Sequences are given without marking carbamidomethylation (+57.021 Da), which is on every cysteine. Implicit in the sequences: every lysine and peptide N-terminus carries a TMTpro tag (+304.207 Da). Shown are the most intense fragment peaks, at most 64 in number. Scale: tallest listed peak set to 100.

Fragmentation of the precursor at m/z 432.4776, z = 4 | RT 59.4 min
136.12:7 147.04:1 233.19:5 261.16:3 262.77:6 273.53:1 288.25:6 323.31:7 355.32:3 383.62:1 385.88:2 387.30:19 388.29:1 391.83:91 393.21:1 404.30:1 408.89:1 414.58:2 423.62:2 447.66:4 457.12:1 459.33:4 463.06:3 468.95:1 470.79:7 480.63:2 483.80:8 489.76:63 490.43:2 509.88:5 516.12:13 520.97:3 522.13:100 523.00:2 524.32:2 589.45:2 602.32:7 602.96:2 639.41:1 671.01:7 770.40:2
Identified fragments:
- y2 +LR, 288.25
- y3 +V, 387.30
- y4 +H, 524.32
- y4(2+), 262.77
- y6(2+) +MD, 385.88
- y7(2+) +F, 459.33
- y8(2+) +T, 509.88
- b8(2+), 602.32
- b9(2+) +H, 671.01
- imm Y, 136.12
- y3 isotope, 388.29
ID: YPGSTFMDHVLR (confidence 90%)
Modifications: only the fixed ones; Monoisotopic mass: 1725.8833 Da; Share of listed intensity explained: 17%; Bond coverage: 6 of 11; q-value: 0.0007; Species: Homo sapiens; Residues the ladder does not order: Y1-S4, M7-D8, L11-R12

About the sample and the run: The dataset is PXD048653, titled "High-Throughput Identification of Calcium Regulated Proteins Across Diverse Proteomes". Sample origin: Homo sapiens. Digestion enzyme: trypsin. How were the spectra acquired? On Orbitrap Eclipse, using CID. Low-resolution MS/MS; allow 0.5 m/z on fragment masses.